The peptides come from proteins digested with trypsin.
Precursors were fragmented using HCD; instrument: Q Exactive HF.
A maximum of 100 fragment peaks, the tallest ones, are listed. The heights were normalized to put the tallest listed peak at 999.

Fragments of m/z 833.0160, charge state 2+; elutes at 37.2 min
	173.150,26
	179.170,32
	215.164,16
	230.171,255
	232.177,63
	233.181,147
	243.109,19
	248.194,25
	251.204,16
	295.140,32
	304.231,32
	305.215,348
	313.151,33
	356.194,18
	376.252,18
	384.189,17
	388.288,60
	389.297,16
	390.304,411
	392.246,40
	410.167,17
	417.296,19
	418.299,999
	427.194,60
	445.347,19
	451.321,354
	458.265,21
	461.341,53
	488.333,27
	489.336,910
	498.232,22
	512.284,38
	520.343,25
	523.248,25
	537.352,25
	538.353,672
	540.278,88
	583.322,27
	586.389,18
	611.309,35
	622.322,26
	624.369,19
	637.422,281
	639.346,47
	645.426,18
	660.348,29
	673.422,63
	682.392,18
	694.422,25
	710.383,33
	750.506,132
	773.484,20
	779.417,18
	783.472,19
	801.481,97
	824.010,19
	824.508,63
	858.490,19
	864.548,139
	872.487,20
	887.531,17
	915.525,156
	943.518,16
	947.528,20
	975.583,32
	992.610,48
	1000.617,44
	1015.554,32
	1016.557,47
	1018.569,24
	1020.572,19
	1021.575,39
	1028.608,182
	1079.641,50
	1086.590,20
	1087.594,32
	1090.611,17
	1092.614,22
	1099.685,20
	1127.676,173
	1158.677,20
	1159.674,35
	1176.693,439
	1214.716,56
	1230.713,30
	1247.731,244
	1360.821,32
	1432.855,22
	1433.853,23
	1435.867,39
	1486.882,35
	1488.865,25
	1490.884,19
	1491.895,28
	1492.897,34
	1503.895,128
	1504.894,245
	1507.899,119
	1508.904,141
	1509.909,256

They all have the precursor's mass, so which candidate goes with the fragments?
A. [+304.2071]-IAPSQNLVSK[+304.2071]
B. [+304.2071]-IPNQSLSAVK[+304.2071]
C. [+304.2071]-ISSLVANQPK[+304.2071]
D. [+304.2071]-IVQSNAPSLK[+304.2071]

The answer is A. b and y ion matches: 19 for A, 5 for B, 5 for C and 6 for D.

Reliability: 0.99
Ions assigned: 418.299 is b1, 489.336 is b2, 538.353 is y2, 1176.693 is y8, 390.304 is a1, 451.321 is y1, 305.215 is intact tag, 637.422 is y3, 1247.731 is y9, 1028.608 is b7, 1127.676 is b8, 915.525 is b6, 864.548 is y5, 750.506 is y4, 801.481 is b5, 540.278 is internal PSQNL, 824.508 is parent-NH3++, 673.422 is b4, 427.194 is internal PSQN, 1214.716 is b9, 461.341 is a2, 1079.641 is y7, 992.610 is y6, 639.346 is internal PSQNLV, 1000.617 is a7, 1159.674 is y8-NH3, 313.151 is internal PSQ, 975.583 is y6-NH3, 295.140 is internal PSQ-H2O, 1230.713 is y9-NH3, 520.343 is y2-H2O, 1158.677 is y8-H2O, 1099.685 is a8, 773.484 is a5, 624.369 is y9++, 783.472 is b5-H2O, 243.109 is internal QN, 824.010 is parent-H2O++, 356.194 is internal QNL, 645.426 is a4, 586.389 is b3, 887.531 is a6, 384.189 is internal APSQ